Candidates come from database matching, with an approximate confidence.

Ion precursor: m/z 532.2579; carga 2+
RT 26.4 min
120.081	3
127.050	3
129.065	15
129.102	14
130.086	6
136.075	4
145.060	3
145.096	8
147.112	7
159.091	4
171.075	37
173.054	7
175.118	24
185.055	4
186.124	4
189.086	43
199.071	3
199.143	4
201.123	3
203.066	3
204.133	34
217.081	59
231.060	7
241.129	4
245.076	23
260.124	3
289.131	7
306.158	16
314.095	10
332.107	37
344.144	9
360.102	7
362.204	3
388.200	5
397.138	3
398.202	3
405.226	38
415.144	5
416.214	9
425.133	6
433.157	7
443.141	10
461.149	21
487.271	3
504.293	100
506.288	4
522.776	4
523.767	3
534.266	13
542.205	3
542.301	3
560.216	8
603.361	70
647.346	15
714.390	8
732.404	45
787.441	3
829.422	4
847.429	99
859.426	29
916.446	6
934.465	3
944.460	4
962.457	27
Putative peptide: TDDEVVVMR, almost certain, 99%
Modified residues: none
Theoretical neutral mass: 1062.5016 Da
Error: -0.3 ppm
Explained intensity: 71%
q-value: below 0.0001
Protein: Large ribosomal subunit protein uL24 (rpl-26, Q19869)
Taxon: Caenorhabditis elegans
Measured neutral mass: 1062.501 Da
Order not fixed by the main ion series: none
Peak labels: 175.118 y1, 306.158 y2, 405.226 y3, 504.293 y4, 603.361 y5, 732.404 y6, 847.429 y7, 962.457 y8, 217.081 b2, 332.107 b3, 461.149 b4, 560.216 b5, 289.131 y2-NH3, 388.200 y3-NH3, 487.271 y4-NH3, 714.390 y6-H2O, 829.422 y7-H2O, 199.071 b2-H2O, 314.095 b3-H2O, 443.141 b4-H2O, 542.205 b5-H2O, 189.086 a2, 433.157 a4, 199.143 internal VV, 203.066 internal DD-CO, 231.060 internal DD, 245.076 internal DE, 344.144 internal DEV, 360.102 internal DDE

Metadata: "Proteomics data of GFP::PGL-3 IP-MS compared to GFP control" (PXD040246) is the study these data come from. The material is from Caenorhabditis elegans. The proteins were cleaved with trypsin. Which instrument and fragmentation? Orbitrap Exploris 480 and HCD.